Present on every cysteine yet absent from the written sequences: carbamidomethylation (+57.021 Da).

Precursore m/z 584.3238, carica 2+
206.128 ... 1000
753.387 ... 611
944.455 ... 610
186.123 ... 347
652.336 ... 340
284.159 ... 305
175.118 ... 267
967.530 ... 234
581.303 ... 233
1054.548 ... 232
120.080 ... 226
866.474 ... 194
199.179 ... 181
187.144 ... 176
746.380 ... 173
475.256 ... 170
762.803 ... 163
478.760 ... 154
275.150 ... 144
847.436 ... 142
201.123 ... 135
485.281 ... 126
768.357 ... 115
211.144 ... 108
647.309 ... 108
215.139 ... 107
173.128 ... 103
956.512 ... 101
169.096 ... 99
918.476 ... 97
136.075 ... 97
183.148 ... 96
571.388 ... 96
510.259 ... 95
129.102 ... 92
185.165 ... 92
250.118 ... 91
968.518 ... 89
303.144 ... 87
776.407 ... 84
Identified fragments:
175.12 y1 +R
510.26 y4 +STF
581.30 y5 +A
652.34 y6 +A
753.39 y7 +T
866.47 y8 +L
967.53 y9 +T
1054.55 y10 +S
201.12 b2 +IS
475.26 y9-18^2
284.16 b3-18
173.13 a2
120.08 immonium F
Candidates:
1. ISTLTAASTFR (near certain)
Calculated monoisotopic mass: 1166.6295 Da
Precursor mass error: +3.0 ppm
Bond coverage: 8 of 10
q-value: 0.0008
Organism: Caenorhabditis elegans
Neutral mass: 1166.633 Da

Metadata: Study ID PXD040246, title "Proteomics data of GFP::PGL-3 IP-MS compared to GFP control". The sample was taken from Caenorhabditis elegans. Proteins were subjected to digestion with trypsin. The measurements used Orbitrap Exploris 480 as the mass spectrometer and HCD for fragmentation.